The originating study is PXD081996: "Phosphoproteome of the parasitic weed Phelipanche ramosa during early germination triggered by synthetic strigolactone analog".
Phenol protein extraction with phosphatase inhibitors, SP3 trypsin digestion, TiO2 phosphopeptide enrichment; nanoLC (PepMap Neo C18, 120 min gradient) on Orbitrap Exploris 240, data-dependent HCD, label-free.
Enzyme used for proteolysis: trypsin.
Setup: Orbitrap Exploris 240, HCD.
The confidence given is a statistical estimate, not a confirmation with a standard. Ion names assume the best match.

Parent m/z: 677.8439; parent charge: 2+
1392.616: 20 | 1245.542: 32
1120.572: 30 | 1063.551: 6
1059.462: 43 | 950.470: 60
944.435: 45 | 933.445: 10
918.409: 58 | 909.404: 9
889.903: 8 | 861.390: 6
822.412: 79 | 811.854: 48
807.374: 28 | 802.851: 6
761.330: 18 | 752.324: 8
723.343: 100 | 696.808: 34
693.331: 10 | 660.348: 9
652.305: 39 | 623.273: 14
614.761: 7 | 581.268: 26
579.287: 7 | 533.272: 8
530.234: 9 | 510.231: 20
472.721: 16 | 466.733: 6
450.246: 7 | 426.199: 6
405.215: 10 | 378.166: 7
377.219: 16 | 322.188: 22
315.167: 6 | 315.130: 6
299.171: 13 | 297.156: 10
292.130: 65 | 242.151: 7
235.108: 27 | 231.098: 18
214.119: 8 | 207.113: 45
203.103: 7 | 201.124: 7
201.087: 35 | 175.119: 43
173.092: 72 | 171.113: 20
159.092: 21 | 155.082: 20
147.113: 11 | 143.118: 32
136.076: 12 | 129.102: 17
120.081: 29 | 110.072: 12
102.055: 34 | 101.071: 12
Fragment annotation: 175.12 (y1); 510.23 (y4); 581.27 (y5); 652.31 (y6); 723.34 (y7); 822.41 (y8); 950.47 (y9); 1063.55 (y10); 1120.57 (y11); 235.11 (b2); 292.13 (b3); 405.22 (b4); 533.27 (b5); 933.45 (y9-NH3); 466.73 (y9-H2O 2+); 207.11 (a2); 377.22 (a4); 143.12 (internal GL-CO); 171.11 (internal GL); 214.12 (internal AAA); 242.15 (internal LQ); 299.17 (internal GLQ); 101.07 (immonium Q); 120.08 (immonium F); 136.08 (immonium Y)
ID: SFGLQVAAAGYDR (prob. 0.99)
Mods: none | Chemical formula: C60H91N17O19 | Precursor error: +4.1 ppm | Share of listed intensity explained: 49% | Backbone bonds with an ion: 9 of 12 | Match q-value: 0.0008 | Measured neutral mass: 1353.673 Da | Residues whose order the peaks leave open: S1-F2, G10-D12